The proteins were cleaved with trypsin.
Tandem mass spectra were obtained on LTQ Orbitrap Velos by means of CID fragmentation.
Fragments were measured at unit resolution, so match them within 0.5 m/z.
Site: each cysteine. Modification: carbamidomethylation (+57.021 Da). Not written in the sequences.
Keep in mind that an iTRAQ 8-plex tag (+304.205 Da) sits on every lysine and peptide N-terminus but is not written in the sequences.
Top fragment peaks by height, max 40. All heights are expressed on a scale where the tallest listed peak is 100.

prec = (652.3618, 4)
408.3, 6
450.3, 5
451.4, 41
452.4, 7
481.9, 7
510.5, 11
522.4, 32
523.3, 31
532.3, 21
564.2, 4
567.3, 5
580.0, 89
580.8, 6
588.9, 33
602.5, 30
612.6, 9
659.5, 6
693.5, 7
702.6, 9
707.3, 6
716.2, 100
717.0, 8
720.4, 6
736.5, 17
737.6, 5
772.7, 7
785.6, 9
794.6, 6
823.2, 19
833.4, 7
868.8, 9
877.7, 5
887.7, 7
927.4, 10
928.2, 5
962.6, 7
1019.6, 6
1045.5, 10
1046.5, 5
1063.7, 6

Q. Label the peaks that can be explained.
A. 451.4 y(1)+ +K, 522.4 y(2)+ +A, 736.5 y(4)+ +VD, 1019.6 y(7)+ +PSV, 510.5 y(7)++, 602.5 y(9)++ +PS, 659.5 y(10)++ +N, 716.2 y(11)++ +I, 772.7 y(12)++ +L, 823.2 y(13)++ +T, 887.7 y(14)++ +E, 720.4 b(4)+, 833.4 b(5)+ +L, 962.6 b(6)+ +E, 1063.7 b(7)+ +T, 532.3 b(7)++, 588.9 b(8)++ +L, 702.6 b(10)++ +IN, 794.6 b(12)++ +PS, 1045.5 b(7)-H2O+, 693.5 b(10)-H2O++, 785.6 b(12)-H2O++, 877.7 b(14)-H2O++, 452.4 y(1)+ M+1, 737.6 y(4)+ M+1, 1046.5 b(7)-H2O+ M+1

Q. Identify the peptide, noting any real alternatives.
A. GPCTLETLINPSPSVVDAK
How sure: high, 99%

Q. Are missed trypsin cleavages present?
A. None present.

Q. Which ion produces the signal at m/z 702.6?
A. The peak at m/z 702.6 comes from b(10)++, that is, the first 10 residues (GPCTLETLIN), charge 2+.